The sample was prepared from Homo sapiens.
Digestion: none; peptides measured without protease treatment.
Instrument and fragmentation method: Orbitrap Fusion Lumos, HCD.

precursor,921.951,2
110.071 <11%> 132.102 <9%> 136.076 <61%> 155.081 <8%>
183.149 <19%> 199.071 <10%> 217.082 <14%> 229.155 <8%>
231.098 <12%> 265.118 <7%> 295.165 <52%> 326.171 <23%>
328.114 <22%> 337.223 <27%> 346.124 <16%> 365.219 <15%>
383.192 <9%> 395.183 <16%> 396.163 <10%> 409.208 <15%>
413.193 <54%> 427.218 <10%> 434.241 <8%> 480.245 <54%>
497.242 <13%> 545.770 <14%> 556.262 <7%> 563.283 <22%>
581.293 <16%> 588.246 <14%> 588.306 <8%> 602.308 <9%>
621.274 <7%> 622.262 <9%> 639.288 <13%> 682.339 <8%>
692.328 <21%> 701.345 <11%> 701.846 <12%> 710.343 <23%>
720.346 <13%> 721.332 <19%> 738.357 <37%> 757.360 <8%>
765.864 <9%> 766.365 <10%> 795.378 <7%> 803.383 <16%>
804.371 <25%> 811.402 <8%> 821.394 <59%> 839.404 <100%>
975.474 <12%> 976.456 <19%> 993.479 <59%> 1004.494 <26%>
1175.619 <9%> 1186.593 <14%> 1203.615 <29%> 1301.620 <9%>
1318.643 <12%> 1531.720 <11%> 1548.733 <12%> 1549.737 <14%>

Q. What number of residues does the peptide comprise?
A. The peptide has 16 residues.

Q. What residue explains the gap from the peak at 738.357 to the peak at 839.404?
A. Peak-to-peak difference 101.047; matches threonine (T), residue mass 101.048.

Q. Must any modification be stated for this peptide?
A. No, nothing to report.

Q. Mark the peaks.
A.
110.071: imm H
132.102: y1
136.076: imm Y
155.081: int PG
199.071: int DT-H2O
217.082: int DT
231.098: int TE
295.165: y2
326.171: int PEV
328.114: int DTE-H2O
346.124: int DTE
365.219: int PGPI
383.192: int GPID
395.183: b3-H2O
396.163: b3-NH3
413.193: b3
427.218: int PEVT
480.245: int PGPID
497.242: b9^2+
545.770: b10^2+
556.262: int PIDTE
581.293: int PEVTPG
602.308: b11^2+
621.274: b5-H2O
622.262: b5-NH3
639.288: b5
701.345: b13-H2O^2+
701.846: b13-H2O^2+ 13C
710.343: b13^2+
720.346: b6-H2O
721.332: b6-NH3
738.357: b6
765.864: b14-H2O^2+
766.365: b14-H2O^2+ 13C
821.394: b7-H2O
839.404: b7
975.474: b9-H2O
976.456: b9-NH3
993.479: b9
1004.494: y9
1175.619: a11
1186.593: b11-NH3
1203.615: b11
1301.620: b12-NH3
1318.643: b12
1548.733: b14
1549.737: b14 13C

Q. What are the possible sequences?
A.
1. QFHPEVTPGPIDTEYL (high)